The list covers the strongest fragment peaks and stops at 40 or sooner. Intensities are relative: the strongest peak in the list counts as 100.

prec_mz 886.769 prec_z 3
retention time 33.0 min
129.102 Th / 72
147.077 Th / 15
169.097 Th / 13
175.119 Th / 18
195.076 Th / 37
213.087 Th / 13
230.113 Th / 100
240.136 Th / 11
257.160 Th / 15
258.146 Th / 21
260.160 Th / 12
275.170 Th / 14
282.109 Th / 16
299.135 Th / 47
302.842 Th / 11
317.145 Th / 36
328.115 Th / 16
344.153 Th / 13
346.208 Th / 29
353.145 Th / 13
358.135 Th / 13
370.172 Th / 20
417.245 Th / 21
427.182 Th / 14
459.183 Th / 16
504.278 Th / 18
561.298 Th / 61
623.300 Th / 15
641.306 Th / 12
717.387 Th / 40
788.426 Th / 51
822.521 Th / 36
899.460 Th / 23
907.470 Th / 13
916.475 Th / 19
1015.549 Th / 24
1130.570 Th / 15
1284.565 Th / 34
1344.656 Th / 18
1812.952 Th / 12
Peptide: TQSATGGQDPATAKDVDVQAGVGSAAQK, 0.99
Chemical formula: C108H180N34O44
Intensity explained: 71%
Termini: one end was not made by the enzyme
Assignments:
m/z 230.11: b2
m/z 129.10: y1-H2O
m/z 561.30: y6
m/z 788.43: y9
m/z 299.14: b3-H2O
m/z 717.39: y8
m/z 317.15: b3
m/z 346.21: y3
m/z 1015.55: y11
m/z 899.46: y10-NH3
m/z 258.15: y2-NH3
m/z 417.25: y4
m/z 370.17: b4-H2O
m/z 916.48: y10
m/z 1344.66: y14
m/z 504.28: y5
m/z 257.16: y2-H2O
m/z 1130.57: y12
m/z 275.17: y2
m/z 358.14: int(GGQD)
m/z 169.10: int(PA)
m/z 213.09: b2-NH3
m/z 344.15: int(TGGQ)
m/z 1812.95: y19

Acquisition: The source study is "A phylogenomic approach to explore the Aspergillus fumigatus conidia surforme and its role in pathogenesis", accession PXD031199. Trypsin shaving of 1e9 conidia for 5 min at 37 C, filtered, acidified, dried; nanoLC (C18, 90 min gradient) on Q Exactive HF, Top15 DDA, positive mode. Recorded for this sample: material: conidial surface peptides (trypsin shaving); medium: potato dextrose agar. Enzymatic digestion was performed using trypsin. Instrument of acquisition: Q Exactive HF.